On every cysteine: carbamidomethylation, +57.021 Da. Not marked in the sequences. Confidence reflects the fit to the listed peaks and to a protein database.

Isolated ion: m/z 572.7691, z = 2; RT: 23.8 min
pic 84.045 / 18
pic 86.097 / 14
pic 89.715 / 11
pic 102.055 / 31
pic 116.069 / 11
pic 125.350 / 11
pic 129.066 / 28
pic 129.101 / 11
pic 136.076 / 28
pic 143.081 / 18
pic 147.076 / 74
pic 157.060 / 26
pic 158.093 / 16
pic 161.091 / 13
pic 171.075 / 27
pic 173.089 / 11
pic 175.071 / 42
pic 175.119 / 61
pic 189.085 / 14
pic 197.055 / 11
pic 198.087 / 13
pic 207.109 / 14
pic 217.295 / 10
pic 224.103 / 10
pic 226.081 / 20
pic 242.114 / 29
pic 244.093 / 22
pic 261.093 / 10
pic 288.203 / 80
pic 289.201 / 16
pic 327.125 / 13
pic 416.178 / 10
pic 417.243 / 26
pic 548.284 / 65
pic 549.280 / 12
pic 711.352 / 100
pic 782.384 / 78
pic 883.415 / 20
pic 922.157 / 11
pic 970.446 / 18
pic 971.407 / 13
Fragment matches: no assignments
Sequence: unidentified
Observed mass: 1143.524 Da

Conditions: Sample source (organism): Mus musculus. Recorded for this sample: material: cerebral cortex; genotype: 14-3-3θ S232D knock-in; sex: male; time: 3 months of age; extract: anti-14-3-3θ immunoprecipitation. Cleavage enzyme: trypsin. The mass spectrometer used was LTQ Orbitrap Velos, with HCD as the fragmentation method.